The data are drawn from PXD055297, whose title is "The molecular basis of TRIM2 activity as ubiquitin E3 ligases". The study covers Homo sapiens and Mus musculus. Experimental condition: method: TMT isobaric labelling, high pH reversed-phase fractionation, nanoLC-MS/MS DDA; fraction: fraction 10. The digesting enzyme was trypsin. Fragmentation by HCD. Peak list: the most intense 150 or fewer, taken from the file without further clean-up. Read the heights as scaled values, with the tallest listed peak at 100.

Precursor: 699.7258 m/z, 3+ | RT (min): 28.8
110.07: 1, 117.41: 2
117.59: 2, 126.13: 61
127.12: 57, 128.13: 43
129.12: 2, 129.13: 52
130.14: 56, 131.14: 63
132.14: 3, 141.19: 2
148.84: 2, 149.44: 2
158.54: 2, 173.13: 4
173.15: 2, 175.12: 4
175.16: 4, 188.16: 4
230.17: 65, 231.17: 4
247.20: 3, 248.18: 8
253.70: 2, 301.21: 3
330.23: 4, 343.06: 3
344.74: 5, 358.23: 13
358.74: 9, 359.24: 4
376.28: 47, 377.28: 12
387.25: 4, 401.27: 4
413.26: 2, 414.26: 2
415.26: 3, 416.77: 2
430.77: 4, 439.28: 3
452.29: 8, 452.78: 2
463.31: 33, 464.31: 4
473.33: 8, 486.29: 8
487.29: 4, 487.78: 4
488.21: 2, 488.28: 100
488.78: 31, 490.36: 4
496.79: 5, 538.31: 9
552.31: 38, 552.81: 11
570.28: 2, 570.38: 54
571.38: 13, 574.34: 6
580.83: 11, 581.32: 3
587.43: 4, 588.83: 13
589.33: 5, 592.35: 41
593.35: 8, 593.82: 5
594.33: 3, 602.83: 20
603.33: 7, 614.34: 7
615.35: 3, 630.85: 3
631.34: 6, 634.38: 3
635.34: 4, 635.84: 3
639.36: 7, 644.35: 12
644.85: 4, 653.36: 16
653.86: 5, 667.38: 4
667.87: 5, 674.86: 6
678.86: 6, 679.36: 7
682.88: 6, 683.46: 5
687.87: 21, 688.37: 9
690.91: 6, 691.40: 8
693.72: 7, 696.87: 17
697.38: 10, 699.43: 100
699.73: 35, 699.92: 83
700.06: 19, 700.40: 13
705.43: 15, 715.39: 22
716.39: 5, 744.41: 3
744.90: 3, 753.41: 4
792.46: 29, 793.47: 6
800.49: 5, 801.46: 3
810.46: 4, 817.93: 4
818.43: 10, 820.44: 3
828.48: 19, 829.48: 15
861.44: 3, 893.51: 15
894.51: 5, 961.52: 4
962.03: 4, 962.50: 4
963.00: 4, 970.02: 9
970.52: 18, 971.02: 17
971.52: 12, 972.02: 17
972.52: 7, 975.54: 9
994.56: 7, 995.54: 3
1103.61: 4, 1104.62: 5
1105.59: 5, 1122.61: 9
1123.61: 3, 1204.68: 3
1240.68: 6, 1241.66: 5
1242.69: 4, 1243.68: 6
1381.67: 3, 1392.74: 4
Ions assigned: reporter ion 126.13 | reporter ion 127.12 | reporter ion 128.13 | reporter ion 129.13 | reporter ion 130.14 | reporter ion 131.14 | reporter ion+i 132.14 | cleaved tag 230.17 | cleaved tag+i 231.17 | b2^2 358.74 | b2^2+i 359.24 | y1 376.28 | y1+i 377.28 | b3^2 387.25 | b4^2 430.77 | y2 463.31 | y2+i 464.31 | b5^2 488.28 | b5^2+i 488.78 | b6^2 552.31 | b6^2+i 552.81 | y3-H2O 574.34 | b1 587.43 | y3 592.35 | y3+i 593.35 | b7-H2O^2 593.82 | b7^2 602.83 | b7^2+i 603.33 | b8-H2O^2 644.35 | b8-H2O^2+i 644.85 | b8^2 653.36 | b8^2+i 653.86 | b9-H2O^2 687.87 | b9-H2O^2+i 688.37 | prec-H2O^3 693.72 | b9^2 696.87 | b9^2+i 697.38 | prec^3 699.73 | prec^3+i 700.06 | prec^3+2i 700.40 | y4 705.43 | b10-H2O^2 744.41 | b10-NH3^2 744.90 | b10^2 753.41 | y5 792.46 | y5+i 793.47 | b11^2 817.93 | y6 893.51 | y6+i 894.51 | b5 975.54 | y7 994.56 | b6 1103.61 | y8-H2O 1104.62 | y8-NH3 1105.59 | y8 1122.61 | y8+i 1123.61 | b9 1392.74
Putative peptide: [TMT6plex]-K[TMT6plex]EGSDQTTSIESK[TMT6plex], near certain
Molecular formula: C80[13C]12H156N19[15N]3O32
Share of listed intensity explained: 60%
Bond coverage: 12 of 12
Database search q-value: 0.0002
Protein's organism: Mus musculus
Measured neutral mass: 2096.156 Da
Order not fixed by the main ion series: none